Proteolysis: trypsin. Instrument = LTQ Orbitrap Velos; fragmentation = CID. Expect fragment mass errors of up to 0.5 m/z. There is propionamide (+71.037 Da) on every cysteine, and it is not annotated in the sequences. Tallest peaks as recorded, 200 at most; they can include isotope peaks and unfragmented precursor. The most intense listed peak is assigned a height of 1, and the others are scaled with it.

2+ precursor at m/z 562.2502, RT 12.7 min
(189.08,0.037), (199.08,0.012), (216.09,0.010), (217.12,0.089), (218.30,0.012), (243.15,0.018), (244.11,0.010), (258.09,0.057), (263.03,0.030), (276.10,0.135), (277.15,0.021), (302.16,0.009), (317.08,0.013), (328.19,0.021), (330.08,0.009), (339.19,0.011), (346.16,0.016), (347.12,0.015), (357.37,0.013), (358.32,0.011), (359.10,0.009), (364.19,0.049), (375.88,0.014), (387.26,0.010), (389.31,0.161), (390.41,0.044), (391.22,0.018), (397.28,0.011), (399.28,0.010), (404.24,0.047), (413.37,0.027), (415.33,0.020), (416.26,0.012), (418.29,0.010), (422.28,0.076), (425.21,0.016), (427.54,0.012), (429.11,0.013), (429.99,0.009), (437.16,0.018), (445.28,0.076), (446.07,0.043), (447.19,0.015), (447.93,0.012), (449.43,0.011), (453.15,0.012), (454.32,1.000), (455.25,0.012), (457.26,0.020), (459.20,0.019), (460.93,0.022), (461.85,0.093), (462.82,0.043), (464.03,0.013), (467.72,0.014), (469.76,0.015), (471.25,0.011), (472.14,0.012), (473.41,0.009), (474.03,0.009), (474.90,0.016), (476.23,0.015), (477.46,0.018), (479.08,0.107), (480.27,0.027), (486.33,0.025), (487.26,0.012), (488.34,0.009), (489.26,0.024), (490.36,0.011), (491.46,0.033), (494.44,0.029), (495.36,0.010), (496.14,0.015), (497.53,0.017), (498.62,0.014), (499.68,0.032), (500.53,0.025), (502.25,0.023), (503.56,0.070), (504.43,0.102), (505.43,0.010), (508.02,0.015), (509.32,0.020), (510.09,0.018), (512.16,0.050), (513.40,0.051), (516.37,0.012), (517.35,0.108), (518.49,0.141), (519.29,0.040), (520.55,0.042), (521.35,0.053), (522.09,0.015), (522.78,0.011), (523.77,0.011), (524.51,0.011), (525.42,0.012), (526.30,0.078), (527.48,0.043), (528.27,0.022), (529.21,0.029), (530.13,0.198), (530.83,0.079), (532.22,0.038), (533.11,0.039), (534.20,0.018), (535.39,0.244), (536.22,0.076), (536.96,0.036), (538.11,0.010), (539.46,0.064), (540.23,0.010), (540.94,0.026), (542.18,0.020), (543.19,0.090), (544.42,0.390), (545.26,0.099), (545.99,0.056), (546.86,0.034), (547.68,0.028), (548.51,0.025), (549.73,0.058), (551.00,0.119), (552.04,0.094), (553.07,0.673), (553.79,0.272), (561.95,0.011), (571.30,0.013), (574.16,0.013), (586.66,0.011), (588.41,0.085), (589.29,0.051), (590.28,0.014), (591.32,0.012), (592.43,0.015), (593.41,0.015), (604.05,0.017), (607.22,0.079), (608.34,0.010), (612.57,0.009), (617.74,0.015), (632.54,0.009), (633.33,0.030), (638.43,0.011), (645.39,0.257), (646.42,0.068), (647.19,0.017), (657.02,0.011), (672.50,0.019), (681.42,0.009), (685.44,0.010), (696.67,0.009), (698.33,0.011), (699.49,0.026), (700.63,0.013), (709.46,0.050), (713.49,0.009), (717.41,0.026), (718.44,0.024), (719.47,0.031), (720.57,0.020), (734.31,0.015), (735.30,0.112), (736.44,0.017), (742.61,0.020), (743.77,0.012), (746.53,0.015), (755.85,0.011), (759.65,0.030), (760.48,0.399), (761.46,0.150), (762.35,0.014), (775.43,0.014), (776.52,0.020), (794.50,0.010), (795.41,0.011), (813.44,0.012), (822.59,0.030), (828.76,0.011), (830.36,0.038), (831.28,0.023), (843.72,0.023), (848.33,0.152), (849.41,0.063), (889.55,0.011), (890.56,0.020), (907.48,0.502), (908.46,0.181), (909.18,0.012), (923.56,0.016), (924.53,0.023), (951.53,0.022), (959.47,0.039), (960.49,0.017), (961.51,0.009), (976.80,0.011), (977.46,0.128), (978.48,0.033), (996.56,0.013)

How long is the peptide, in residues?
10 residues long.

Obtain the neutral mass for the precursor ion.
Using (m/z − 1.00728) × 2, the mass is 1122.486 Da.

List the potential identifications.
#1 SEM(+15.99)DGAQIEK	99%

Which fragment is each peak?
189.08 a2+
217.12 b2+
276.10 y2+
364.19 b3+
389.31 y3+
390.41 y3+ M+1
454.32 y8++
479.08 b4+
480.27 b4+ M+1
517.35 y4+
536.22 b5+
553.07 precursor-H2O++
588.41 y5+
607.22 b6+
608.34 b6+ M+1
645.39 y6+
646.42 y6+ M+1
735.30 b7+
736.44 b7+ M+1
760.48 y7+
761.46 y7+ M+1
830.36 b8-H2O+
848.33 b8+
849.41 b8+ M+1
907.48 y8+
908.46 y8+ M+1
959.47 b9-H2O+
960.49 b9-H2O+ M+1
977.46 b9+
978.48 b9+ M+1

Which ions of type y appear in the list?
y2, y3, y4, y5, y6, y7 and y8.

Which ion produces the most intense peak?
For m/z 454.32, the assignment is y8++: the last 8 residues (MDGAQIEK), charge 2+.

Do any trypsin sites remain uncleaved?
There are none.